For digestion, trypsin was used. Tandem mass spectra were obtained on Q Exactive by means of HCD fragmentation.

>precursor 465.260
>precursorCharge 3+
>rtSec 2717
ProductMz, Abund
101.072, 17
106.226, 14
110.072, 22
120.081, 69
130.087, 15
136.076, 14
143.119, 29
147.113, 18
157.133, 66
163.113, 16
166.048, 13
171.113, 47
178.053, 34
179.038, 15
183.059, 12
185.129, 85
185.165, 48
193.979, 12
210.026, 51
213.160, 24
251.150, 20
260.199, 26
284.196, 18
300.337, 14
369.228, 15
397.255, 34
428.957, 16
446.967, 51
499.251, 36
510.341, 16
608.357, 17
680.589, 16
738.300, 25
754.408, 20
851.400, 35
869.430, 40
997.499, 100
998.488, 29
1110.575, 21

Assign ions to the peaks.
147.11 y1 +K | 260.20 y2 +I | 397.26 y3 +H | 510.34 y4 +L | 754.41 y6 +DE | 869.43 y7 +D | 997.50 y9 +GA | 499.25 y9++ | 1110.58 y10 +L | 185.13 b2 +LA | 284.20 b3 +V | 130.09 y1-NH3 | 157.13 a2 | 143.12 int. AV-CO | 171.11 int. AV | 185.17 int. VL-CO | 213.16 int. VL | 251.15 int. LH | 110.07 immonium H

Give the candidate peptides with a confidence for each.
#1 LAVLGADDELHIK, probability 99%